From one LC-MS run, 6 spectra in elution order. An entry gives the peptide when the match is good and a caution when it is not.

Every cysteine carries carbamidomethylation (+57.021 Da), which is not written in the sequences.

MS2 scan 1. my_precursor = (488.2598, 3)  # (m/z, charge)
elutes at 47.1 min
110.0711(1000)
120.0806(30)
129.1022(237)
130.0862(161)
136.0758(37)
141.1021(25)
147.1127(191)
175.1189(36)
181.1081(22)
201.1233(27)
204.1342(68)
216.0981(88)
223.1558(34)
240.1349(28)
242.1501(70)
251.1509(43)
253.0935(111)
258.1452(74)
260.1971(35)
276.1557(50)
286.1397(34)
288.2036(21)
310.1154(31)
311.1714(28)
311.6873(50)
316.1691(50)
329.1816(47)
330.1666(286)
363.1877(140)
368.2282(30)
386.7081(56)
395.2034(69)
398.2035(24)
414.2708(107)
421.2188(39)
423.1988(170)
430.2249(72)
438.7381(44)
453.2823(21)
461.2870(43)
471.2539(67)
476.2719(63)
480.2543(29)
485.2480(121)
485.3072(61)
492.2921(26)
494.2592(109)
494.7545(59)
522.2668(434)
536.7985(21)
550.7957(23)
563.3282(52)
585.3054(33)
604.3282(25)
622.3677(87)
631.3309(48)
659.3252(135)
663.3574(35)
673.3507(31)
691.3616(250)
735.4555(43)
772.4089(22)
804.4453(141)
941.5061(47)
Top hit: HDGLVHISQISEK - 99%
Interpreted peaks:
| m/z | ion |
|---|---|
| 110.0711 | immonium H |
| 522.2668 | b5 |
| 330.1666 | b6(2+) |
| 691.3616 | y6 |
| 129.1022 | y1-H2O |
| 147.1127 | y1 |
| 423.1988 | b4 |
| 130.0862 | y1-NH3 |
| 804.4453 | y7 |
| 363.1877 | y3 |
| 659.3252 | b6 |
| 485.2480 | b9-H2O(2+) |
| 253.0935 | b2 |
| 494.2592 | b9(2+) |
| 216.0981 | internal-SQ |
| 258.1452 | y2-H2O |
| 430.2249 | b8(2+) |
| 242.1501 | internal-QI |
| 395.2034 | a4 |
| 471.2539 | y8(2+) |
| 476.2719 | y4 |
| 386.7081 | b7(2+) |
| 276.1557 | y2 |
| 631.3309 | a6 |
| 941.5061 | y8 |
| 329.1816 | internal-ISQ |
| 251.1509 | internal-HI |
| 421.2188 | b8-H2O(2+) |
| 663.3574 | y12(2+) |
| 223.1558 | internal-HI-CO |
| 286.1397 | internal-DGL |
| 585.3054 | b11-H2O(2+) |
| 673.3507 | y6-H2O |
| 310.1154 | b3 |
| 311.1714 | internal-ISQ-H2O |
| 201.1233 | internal-IS |
| 604.3282 | y5 |
| 550.7957 | b10(2+) |
| 772.4089 | b7 |

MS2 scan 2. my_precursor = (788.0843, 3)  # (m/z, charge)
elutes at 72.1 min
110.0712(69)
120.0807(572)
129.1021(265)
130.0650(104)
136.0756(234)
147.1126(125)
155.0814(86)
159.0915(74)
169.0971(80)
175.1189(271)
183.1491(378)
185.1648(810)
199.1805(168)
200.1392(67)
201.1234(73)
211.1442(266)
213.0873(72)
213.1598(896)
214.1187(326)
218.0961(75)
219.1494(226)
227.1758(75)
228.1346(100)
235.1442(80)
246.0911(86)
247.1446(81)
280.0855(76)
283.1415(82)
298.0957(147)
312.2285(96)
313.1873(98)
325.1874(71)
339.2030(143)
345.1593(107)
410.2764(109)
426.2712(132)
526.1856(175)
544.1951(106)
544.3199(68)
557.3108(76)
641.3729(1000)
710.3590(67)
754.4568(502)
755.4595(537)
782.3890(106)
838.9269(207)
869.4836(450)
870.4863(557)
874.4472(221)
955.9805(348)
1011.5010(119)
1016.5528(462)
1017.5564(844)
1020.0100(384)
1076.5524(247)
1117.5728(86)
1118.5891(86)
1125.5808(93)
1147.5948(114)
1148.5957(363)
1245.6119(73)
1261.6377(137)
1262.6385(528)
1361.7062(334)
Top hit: LPIQYALTYPTRWPNPFER - 90%
Interpreted peaks:
| m/z | ion |
|---|---|
| 120.0807 | immonium F |
| 1020.0100 | y16(2+) |
| 183.1491 | a2 |
| 955.9805 | y15(2+) |
| 175.1189 | y1 |
| 211.1442 | b2 |
| 1076.5524 | y17(2+) |
| 136.0756 | immonium Y |
| 874.4472 | y14(2+) |
| 838.9269 | y13(2+) |
| 339.2030 | internal-PIQ |
| 1011.5010 | y16-NH3(2+) |
| 782.3890 | y12(2+) |
| 159.0915 | immonium W |
Another precursor seems to contribute: IVVNMFDLPGQLAR [z=2] - b2 213.1598, b3 312.2285, b4 426.2712, y5 544.3199, b5 557.3108, y6 641.3729, y7 754.4568, y8 869.4836, y9 1016.5528, y10 1147.5948, y11 1261.6377

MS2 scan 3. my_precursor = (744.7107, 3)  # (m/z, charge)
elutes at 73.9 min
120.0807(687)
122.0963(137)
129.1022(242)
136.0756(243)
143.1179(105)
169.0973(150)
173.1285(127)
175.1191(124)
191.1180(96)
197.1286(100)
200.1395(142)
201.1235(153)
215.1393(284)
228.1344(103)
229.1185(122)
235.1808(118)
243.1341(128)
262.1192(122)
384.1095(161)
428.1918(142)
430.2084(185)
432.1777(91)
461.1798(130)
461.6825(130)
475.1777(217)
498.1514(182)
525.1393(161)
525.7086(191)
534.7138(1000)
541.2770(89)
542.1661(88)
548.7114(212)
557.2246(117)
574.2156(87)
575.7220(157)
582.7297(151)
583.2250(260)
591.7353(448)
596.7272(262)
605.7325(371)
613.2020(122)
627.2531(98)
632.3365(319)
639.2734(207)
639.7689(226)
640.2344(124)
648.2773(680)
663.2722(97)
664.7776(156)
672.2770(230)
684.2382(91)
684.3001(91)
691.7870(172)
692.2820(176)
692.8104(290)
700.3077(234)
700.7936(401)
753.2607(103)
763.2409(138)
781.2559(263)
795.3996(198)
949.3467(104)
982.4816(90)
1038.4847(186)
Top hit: SLGNGVDPLEVIDQYGADTLR - 90%
Interpreted peaks:
| m/z | ion |
|---|---|
| 632.3365 | y6 |
| 136.0756 | immonium Y |
| 795.3996 | y7 |
| 1038.4847 | y9 |
| 201.1235 | b2 |
| 173.1285 | a2 |
| 175.1191 | y1 |
| 982.4816 | b10 |

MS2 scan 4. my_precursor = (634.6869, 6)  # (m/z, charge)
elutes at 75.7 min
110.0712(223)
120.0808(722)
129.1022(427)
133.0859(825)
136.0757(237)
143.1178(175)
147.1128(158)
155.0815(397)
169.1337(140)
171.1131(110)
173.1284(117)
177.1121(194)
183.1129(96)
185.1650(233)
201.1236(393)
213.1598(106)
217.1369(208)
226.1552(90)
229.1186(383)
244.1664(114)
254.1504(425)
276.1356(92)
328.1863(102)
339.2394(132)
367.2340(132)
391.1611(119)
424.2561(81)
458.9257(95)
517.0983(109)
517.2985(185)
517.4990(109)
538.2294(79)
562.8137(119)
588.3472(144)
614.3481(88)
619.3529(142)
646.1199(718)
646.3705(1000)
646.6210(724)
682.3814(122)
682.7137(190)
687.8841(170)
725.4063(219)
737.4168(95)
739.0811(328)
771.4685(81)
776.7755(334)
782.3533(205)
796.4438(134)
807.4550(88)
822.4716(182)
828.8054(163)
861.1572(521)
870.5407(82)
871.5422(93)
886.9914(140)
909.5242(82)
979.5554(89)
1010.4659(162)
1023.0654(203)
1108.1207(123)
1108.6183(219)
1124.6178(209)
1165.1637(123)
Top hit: IMDFGAFVEVIPGVLGLSGKEGLVHISQLAHGRVEK - 98%
Interpreted peaks:
| m/z | ion |
|---|---|
| 120.0808 | immonium F |
| 861.1572 | y25(3+) |
| 129.1022 | y1-H2O |
| 254.1504 | internal-PGV |
| 776.7755 | y22(3+) |
| 739.0811 | y21(3+) |
| 110.0712 | immonium H |
| 1108.6183 | y21(2+) 13C |
| 725.4063 | y6 |
| 1124.6178 | y10 |
| 217.1369 | a2 |
| 782.3533 | b7 |
| 1023.0654 | y19(2+) |
| 682.7137 | y19(3+) 13C |
| 822.4716 | y15(2+) |
| 687.8841 | y12(2+) |
| 828.8054 | y24(3+) |
| 1010.4659 | b9 |
| 147.1128 | y1 |
| 588.3472 | y5 |
| 619.3529 | y11(2+) |
| 886.9914 | y16(2+) |
| 796.4438 | y7 |
| 367.2340 | internal-VIPG |
| 1108.1207 | y21(2+) |
| 682.3814 | y19(3+) |
| 562.8137 | y10(2+) |
| 391.1611 | internal-DFGA |
| 328.1863 | internal-VEV |
| 458.9257 | y12(3+) |
| 737.4168 | y13(2+) |
| 276.1356 | internal-FGA |
| 979.5554 | y18(2+) |
| 909.5242 | y8 |
| 424.2561 | internal-PGVLG |

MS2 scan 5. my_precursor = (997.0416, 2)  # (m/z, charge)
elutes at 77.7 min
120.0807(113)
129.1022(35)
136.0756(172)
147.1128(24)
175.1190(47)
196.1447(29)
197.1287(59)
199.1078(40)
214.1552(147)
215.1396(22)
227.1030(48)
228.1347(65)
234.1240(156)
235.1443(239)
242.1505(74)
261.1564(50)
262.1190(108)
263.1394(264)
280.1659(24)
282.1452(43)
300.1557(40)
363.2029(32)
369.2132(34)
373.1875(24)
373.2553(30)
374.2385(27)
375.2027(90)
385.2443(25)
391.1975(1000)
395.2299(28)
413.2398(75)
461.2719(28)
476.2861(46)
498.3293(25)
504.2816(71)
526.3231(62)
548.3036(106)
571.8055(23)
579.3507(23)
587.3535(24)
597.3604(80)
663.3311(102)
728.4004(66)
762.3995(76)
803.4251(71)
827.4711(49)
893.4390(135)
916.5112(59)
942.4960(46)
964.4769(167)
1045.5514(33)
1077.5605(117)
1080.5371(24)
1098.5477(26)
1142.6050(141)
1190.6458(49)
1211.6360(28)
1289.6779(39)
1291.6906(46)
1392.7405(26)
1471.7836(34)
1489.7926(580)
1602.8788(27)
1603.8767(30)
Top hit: YVQIPTTLLAMVDSSIGGK - 99%
Interpreted peaks:
| m/z | ion |
|---|---|
| 391.1975 | b3 |
| 1489.7926 | y15 |
| 263.1394 | b2 |
| 235.1443 | a2 |
| 136.0756 | immonium Y |
| 964.4769 | y10 |
| 214.1552 | internal-QI-CO |
| 893.4390 | y9 |
| 1077.5605 | y11 |
| 548.3036 | y6 |
| 663.3311 | y7 |
| 597.3604 | internal-PTTLLA |
| 762.3995 | y8 |
| 413.2398 | internal-IPTT |
| 242.1505 | internal-QI |
| 803.4251 | b7 |
| 504.2816 | b4 |
| 228.1347 | internal-VQ |
| 526.3231 | internal-PTTLL |
| 197.1287 | internal-TL-H2O |
| 916.5112 | b8 |
| 261.1564 | y3 |
| 1190.6458 | y12 |
| 476.2861 | a4 |
| 1291.6906 | y13 |
| 282.1452 | internal-PTT-H2O |
| 300.1557 | internal-PTT |
| 199.1078 | internal-PT |
| 129.1022 | y1-H2O |
| 1471.7836 | y15-H2O |
| 363.2029 | a3 |
| 1603.8767 | y16 13C |
| 461.2719 | y5 |
| 1602.8788 | y16 |
| 374.2385 | y4 |
| 1392.7405 | y14 |
| 147.1128 | y1 |
| 373.1875 | b3-H2O |
| 215.1396 | internal-TL |

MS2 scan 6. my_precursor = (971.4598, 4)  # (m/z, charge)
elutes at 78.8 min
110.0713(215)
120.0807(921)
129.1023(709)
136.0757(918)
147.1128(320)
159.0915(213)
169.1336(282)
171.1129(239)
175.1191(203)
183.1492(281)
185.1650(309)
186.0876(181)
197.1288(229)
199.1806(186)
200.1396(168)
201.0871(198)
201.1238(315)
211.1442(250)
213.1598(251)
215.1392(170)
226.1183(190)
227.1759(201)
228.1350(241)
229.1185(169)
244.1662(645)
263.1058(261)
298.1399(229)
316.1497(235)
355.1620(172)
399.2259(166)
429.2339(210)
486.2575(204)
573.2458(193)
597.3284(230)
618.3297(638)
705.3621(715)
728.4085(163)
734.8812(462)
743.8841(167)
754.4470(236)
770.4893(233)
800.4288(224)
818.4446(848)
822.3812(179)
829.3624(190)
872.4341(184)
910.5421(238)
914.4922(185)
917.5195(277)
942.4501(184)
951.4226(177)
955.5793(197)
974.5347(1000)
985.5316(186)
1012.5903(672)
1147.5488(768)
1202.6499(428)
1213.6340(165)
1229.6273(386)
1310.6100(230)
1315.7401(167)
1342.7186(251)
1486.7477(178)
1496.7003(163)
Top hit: AEASDVANAILDGTDAIMLSGETAAGQYPVEAVEMMNK - 60%
Interpreted peaks:
| m/z | ion |
|---|---|
| 136.0757 | immonium Y |
| 1147.5488 | y10 |
| 129.1023 | y1-H2O |
| 147.1128 | y1 |
| 1310.6100 | y11 |
| 201.0871 | b2 |
| 573.2458 | b6 |
| 829.3624 | b9 |
| 942.4501 | b10 |
| 822.3812 | y7 |
| 951.4226 | y8 |
| 1496.7003 | b16-H2O |

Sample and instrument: Digestion: trypsin. Acquired on Orbitrap Exploris 480 with HCD.